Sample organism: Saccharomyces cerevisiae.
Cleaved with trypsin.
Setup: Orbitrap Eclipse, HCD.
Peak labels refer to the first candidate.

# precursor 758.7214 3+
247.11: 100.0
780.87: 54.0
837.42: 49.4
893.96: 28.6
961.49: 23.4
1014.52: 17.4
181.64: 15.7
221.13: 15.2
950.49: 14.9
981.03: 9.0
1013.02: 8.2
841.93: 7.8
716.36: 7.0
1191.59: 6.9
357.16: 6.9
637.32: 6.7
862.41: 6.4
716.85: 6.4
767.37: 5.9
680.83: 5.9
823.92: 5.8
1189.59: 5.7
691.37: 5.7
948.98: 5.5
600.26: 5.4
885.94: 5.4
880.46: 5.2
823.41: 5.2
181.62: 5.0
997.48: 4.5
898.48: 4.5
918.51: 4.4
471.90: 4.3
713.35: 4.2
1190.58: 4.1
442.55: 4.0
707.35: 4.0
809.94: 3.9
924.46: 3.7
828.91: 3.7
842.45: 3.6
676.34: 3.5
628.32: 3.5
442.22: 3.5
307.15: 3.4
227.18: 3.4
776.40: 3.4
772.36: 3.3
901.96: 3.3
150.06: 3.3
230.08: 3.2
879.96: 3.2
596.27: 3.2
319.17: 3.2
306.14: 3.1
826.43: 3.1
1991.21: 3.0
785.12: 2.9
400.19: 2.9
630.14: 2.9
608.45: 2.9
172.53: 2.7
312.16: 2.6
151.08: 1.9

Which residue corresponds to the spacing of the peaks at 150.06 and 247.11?
The two peaks differ by 97.05; this matches proline (P), residue mass 97.05.

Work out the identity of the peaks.
247.11  y2
780.87  b14 2+
837.42  b15 2+
893.96  b16 2+
961.49  b8
1014.52  b18 2+
950.49  b17 2+
716.36  b13 2+
357.16  y3-H2O
637.32  b11 2+
862.41  b7
680.83  b12 2+
600.26  int PNTSAE
707.35  b13-H2O 2+
828.91  b15-NH3 2+
227.18  int LL
772.36  b14-NH3 2+
150.06  y1
826.43  y7-NH3

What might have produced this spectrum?
HNRPEVEVPNTSAELLLQPM - almost certain

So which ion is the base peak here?
m/z 247.11 corresponds to y2, i.e. the last 2 residues (PM), charge 1+.

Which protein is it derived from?
Actin-related protein 2/3 complex subunit 4 (ARC19, P33204), residues 33 to 52.

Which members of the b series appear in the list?
b7, b8, b11, b12, b13, b14, b15, b16, b17 and b18.